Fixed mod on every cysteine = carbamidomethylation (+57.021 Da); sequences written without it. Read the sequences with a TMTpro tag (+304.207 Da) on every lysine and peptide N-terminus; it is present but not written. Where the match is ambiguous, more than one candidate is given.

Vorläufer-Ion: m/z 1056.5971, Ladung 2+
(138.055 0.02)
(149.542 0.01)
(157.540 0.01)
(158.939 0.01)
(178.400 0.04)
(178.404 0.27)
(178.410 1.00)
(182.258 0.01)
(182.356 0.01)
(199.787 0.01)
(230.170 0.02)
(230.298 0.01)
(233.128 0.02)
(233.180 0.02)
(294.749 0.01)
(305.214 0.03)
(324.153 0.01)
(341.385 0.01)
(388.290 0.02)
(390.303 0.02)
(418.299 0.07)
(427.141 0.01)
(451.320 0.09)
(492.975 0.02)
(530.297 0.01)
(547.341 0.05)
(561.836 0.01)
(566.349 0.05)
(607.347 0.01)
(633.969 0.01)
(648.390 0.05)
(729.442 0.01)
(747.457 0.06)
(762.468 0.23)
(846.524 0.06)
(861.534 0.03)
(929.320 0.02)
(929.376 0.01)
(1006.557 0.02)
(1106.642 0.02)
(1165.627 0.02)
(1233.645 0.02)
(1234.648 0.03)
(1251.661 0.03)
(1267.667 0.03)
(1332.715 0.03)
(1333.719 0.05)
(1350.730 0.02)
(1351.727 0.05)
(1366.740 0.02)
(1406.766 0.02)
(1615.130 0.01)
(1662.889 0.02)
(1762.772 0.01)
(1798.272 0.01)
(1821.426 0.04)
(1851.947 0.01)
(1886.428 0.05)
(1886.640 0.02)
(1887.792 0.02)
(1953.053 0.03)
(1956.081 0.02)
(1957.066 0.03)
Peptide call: LETVVCTGSVPVDK
How sure: near certain
Modified residues: only the fixed ones
Chemical formula: C80[13C]14H160N18[15N]4O29S
Calculated mass: 2111.1793 Da
Explained intensity: 29%
Bonds covered: 10 of 13
Protein's organism: Homo sapiens
Observed mass: 2111.180 Da
Residues whose order the peaks leave open: T7-S9, P11-V12
Assignments: 762.468 (y4) | 451.320 (y1) | 418.299 (b1) | 747.457 (b4) | 846.524 (b5) | 566.349 (y2) | 648.390 (b3) | 547.341 (b2) | 1332.715 (b10-H2O) | 1251.661 (b9) | 305.214 (intact tag) | 861.534 (y5) | 1350.730 (b10) | 1106.642 (y8) | 1006.557 (b6) | 390.303 (a1) | 1233.645 (b9-H2O) | 729.442 (b4-H2O)

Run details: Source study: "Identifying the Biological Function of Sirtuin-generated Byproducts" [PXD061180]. In terms of species, the sample is from Homo sapiens. Conditions of this sample: strain: HCT116; material: cell lysate; extract: soluble fraction after 48-58 °C heat gradient; multiplexed treatments: water control, O-acetyl-ADP-ribose, ADP-ribose, nicotinamide, NAD, AMP (1 mM each). The proteins were cleaved with trypsin. Setup: Orbitrap Fusion Lumos, HCD.